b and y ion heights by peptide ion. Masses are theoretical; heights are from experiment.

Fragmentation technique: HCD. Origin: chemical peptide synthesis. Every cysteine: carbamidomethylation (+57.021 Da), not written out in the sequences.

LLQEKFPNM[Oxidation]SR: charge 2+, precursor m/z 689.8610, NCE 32
<peaks>
pic 175.1190 / 0.10 y1+;
pic 227.1754 / 0.25 b2+;
pic 262.1510 / 0.03 y2+;
pic 355.2340 / 0.25 b3+;
pic 384.1789 / 0.03 y6++;
pic 448.2263 / 0.10 y7++;
pic 484.2766 / 0.09 b4+;
pic 523.2293 / 0.03 y4+;
pic 576.7770 / 0.13 y9++;
pic 612.3715 / 0.08 b5+;
pic 620.2820 / 1.00 y5+;
pic 633.3190 / 0.15 y10++;
pic 759.4399 / 0.16 b6+;
pic 767.3505 / 0.66 y6+;
pic 895.4454 / 0.28 y7+;
pic 1024.4880 / 0.26 y8+;
pic 1152.5466 / 0.18 y9+
</peaks>

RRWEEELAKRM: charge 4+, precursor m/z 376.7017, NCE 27
<peaks>
pic 157.1084 / 0.02 b2++;
pic 217.6308 / 0.02 y3++;
pic 253.1494 / 0.07 y4++;
pic 306.1594 / 0.09 y2+;
pic 309.6914 / 0.10 y5++;
pic 314.6693 / 0.07 b4++;
pic 374.2127 / 0.02 y6++;
pic 379.1906 / 0.29 b5++;
pic 434.2544 / 0.31 y3+;
pic 438.7340 / 0.01 y7++;
pic 443.7119 / 1.00 b6++;
pic 452.2495 / 0.02 b10+++;
pic 500.2540 / 0.27 b7++;
pic 505.2915 / 0.35 y4+;
pic 535.7725 / 0.05 b8++;
pic 596.2950 / 0.02 y9++;
pic 599.8200 / 0.02 b9++;
pic 618.3755 / 0.04 y5+
</peaks>

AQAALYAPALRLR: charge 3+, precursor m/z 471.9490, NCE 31
<peaks>
pic 136.0737 / 0.03 immonium Y;
pic 175.1190 / 0.04 y1+;
pic 200.1030 / 0.26 b2+;
pic 271.1401 / 0.09 b3+;
pic 288.2030 / 0.01 y2+;
pic 342.1772 / 0.02 b4+;
pic 363.2427 / 0.08 y6++;
pic 398.7612 / 0.09 y7++;
pic 444.3041 / 0.01 y3+;
pic 455.2613 / 0.01 b5+;
pic 480.2929 / 0.25 y8++;
pic 536.8349 / 0.23 y9++;
pic 557.3882 / 0.01 y4+;
pic 572.3535 / 0.36 y10++;
pic 607.8720 / 1.00 y11++;
pic 628.4253 / 0.01 y5+;
pic 671.9013 / 0.01 y12++;
pic 725.4781 / 0.08 y6+;
pic 796.5152 / 0.03 y7+;
pic 959.5785 / 0.02 y8+;
pic 1072.6626 / 0.01 y9+
</peaks>